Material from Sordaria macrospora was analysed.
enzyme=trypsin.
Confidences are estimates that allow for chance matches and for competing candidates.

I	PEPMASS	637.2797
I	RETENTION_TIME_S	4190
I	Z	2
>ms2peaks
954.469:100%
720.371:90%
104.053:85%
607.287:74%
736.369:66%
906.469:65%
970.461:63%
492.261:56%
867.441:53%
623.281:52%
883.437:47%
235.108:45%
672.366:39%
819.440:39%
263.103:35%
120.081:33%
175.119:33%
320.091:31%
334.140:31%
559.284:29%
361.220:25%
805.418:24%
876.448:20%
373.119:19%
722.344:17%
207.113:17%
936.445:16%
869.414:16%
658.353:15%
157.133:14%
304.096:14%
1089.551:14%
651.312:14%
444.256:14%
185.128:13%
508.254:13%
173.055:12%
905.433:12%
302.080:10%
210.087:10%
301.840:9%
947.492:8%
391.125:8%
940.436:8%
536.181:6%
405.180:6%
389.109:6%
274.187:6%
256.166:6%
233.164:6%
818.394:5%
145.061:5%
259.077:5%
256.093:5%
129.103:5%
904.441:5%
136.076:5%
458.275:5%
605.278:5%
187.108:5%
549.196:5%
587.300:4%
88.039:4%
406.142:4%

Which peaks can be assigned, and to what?
175.12 y1+ | 274.19 y2+ | 361.22 y3+ | 492.26 y4+ | 607.29 y5+ | 720.37 y6+ | 867.44 y7+ | 954.47 y8+ | 173.06 b2+ | 320.09 b3+ | 256.09 b3-CH4SO+ | 302.08 b3-H2O+ | 389.11 b4-H2O+ | 536.18 b5-H2O+ | 88.04 a1+ | 145.06 a2+ | 605.28 precursor-CH4SO++ | 187.11 SV internal | 207.11 SF-CO internal | 235.11 SF internal | 104.05 Imm-M | 120.08 Imm-F

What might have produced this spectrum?
DGM[Oxidation]SFLDMSVR (confidence 0.95)

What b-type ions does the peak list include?
b2 and b3.